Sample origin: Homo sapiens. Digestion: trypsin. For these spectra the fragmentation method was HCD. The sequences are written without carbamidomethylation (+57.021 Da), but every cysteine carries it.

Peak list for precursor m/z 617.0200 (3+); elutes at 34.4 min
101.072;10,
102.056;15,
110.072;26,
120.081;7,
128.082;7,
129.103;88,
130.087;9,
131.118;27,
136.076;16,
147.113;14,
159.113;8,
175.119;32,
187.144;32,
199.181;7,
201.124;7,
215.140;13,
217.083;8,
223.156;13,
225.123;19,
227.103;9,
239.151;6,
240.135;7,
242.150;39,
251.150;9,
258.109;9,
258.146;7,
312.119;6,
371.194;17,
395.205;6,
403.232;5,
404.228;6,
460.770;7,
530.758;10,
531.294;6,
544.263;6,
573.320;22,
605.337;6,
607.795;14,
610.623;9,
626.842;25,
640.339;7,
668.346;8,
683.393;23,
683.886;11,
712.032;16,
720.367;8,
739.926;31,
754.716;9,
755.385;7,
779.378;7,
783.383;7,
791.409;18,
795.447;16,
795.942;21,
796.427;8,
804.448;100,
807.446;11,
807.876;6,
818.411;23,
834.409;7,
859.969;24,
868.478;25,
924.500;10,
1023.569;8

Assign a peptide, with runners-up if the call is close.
{"IQEILTQVKQHQQQK": "90%"}

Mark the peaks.
  804.448 y13^2
  129.103 y1-18
  242.150 b2
  187.144 int. LT-28
  739.926 y12^2
  110.072 imm. H
  626.842 y10^2
  868.478 y14^2
  859.969 y14-17^2
  795.942 y13-17^2
  225.123 b2-17
  371.194 b3
  795.447 y13-18^2
  102.056 imm. E
  147.113 y1
  215.140 int. LT
  101.072 imm. Q
  924.500 y7
  130.087 y1-17
  258.109 int. QE
  668.346 y5
  1023.569 y8
  258.146 y2-17
  779.378 y6-17
  531.294 y4
  403.232 y3